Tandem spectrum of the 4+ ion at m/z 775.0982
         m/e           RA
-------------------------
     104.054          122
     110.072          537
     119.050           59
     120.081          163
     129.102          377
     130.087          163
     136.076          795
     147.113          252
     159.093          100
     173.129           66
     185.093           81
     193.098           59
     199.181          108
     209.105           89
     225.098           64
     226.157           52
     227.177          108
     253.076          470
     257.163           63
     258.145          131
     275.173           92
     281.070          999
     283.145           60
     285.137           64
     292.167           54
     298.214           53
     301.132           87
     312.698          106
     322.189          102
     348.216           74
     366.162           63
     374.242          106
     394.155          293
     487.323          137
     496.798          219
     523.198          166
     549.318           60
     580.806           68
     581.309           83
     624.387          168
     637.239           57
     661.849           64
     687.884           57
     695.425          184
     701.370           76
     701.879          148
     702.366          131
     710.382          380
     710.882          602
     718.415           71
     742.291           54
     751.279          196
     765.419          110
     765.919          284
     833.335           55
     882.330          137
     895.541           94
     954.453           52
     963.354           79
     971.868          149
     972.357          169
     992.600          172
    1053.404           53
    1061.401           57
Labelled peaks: immonium M at 104.054; immonium H at 110.072; y1-18 at 129.102; y1-17 at 130.087; immonium Y at 136.076; y1 at 147.113; int(PS) at 185.093; int(AH) at 209.105; int(SH) at 225.098; a2 at 253.076; y2-18 at 257.163; y2-17 at 258.145; y2 at 275.173; b2 at 281.070; int(HY) at 301.132; y5(2+) at 312.698; int(IAH) at 322.189; y6(2+) at 348.216; a3 at 366.162; y3 at 374.242; b3 at 394.155; y4 at 487.323; y9(2+) at 496.798; b4 at 523.198; y5 at 624.387; b5 at 637.239; y6 at 695.425; b12-18(2+) at 742.291; b6 at 751.279; b7 at 882.330; y8 at 895.541; b15-17(2+) at 963.354; b15(2+) at 971.868; y9 at 992.600; b16(2+) at 1053.404
Rank 1: C[Pyro-carbamidomethyl]HLENNMYTMSHYYDYPSIAHLVQK (moderate)
Measured neutral mass: 3096.364 Da

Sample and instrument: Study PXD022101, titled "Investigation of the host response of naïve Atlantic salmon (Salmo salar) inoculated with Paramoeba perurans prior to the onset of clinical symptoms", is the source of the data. Organism: Salmo salar. Serum diluted in Tris/SDS buffer, reduced with DTT, FASP clean-up, iodoacetamide alkylation, trypsin digestion, C18 StageTip desalting; 60 min C18 nanoLC gradient, Q Exactive data-dependent top-12 HCD, label-free. Sample details: material: blood serum. The proteins underwent trypsin digestion. The peptide ions were fragmented by HCD; the mass spectrometer was Q Exactive.